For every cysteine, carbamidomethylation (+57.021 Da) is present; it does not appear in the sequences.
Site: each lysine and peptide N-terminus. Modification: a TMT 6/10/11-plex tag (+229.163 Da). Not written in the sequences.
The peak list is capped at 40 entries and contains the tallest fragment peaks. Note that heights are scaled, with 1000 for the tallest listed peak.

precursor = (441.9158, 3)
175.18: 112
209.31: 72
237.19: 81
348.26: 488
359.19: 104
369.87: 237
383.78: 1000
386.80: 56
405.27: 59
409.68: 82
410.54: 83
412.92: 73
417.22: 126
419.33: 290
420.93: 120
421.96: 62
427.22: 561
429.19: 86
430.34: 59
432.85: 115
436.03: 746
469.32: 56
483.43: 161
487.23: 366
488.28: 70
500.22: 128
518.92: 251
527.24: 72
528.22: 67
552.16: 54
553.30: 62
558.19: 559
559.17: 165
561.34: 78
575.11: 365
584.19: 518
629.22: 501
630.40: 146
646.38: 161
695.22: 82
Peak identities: 175.18 = y1, 359.19 = y3, 487.23 = y4, 558.19 = y5, 695.22 = y6, 348.26 = y6 2+, 412.92 = y7 2+, 429.19 = b2, 500.22 = b3, 629.22 = b4, 383.78 = b5 2+, 419.33 = b6 2+, 483.43 = b7 2+, 518.92 = b8 2+, 575.11 = b9 2+, 469.32 = y4-H2O, 436.03 = precursor-H2O 3+, 488.28 = y4 13C, 559.17 = y5 13C, 630.40 = b4 13C
Candidate peptides:
  AQAEHAQALR: confident
Modifications: only the fixed ones | Monoisotopic mass: 1322.7258 Da | Error: -0.2 ppm | Bond coverage: 8 of 9 | Protein: Sfi1 spindle body domain-containing protein (PAPYR_740, A0ABQ8UW81)

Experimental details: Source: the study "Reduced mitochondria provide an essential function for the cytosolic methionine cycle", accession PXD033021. Sample species: Paratrimastix pyriformis. Recorded for this sample: material: cells; tmt channels: differential centrifugation subcellular fractions (LOPIT). The sample was digested using trypsin. Fragmentation: CID; instrument: Orbitrap Fusion. MS2 resolution: low (0.5 m/z tolerance).